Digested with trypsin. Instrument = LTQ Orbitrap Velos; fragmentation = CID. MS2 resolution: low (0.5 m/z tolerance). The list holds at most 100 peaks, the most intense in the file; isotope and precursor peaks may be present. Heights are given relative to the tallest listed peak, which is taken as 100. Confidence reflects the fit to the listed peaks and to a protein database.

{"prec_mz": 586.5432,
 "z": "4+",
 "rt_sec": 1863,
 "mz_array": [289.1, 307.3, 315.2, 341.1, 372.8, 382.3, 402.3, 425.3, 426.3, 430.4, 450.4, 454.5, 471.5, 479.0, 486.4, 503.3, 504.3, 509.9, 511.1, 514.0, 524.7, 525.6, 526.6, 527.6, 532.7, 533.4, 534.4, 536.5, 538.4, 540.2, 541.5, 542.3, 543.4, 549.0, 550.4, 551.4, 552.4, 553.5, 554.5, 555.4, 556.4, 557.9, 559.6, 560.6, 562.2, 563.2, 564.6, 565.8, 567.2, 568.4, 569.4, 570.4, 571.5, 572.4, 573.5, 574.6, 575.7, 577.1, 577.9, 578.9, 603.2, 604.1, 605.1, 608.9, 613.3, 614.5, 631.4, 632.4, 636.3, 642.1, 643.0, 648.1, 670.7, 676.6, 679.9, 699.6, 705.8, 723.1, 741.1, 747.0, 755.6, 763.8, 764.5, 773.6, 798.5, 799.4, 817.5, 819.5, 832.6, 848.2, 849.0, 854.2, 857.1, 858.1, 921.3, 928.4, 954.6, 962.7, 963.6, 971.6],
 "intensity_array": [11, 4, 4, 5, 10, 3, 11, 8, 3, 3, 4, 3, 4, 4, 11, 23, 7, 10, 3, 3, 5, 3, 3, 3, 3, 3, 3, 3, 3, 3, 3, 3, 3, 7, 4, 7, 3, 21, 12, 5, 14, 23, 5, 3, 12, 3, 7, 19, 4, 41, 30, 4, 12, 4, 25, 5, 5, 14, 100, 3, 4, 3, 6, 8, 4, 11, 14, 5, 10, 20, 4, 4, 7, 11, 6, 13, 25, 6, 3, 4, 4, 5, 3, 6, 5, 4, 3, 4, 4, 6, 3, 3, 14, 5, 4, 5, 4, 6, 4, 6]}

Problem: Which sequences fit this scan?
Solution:
1) DNSSEKHTGVDKLDSVQTIGGR | 99%

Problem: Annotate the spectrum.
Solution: 289.1 y3 +GGR | 402.3 y4 +I | 503.3 y5 +T | 631.4 y6 +Q | 817.5 y8 +SV | 676.6 y19+++ | 509.9 b14+++ | 857.1 b16++ +SV | 486.4 y5-NH3 | 614.5 b17+++ or y6-NH3 | 504.3 y5 isotope | 632.4 y6 isotope

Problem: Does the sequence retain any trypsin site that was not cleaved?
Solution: No cut occurred after K6 and K12, so the count is 2.

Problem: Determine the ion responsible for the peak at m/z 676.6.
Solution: That's y19+++ at m/z 676.6, in other words the last 19 residues (SEKHTGVDKLDSVQTIGGR), charge 3+.

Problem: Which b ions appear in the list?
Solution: b14 and b16.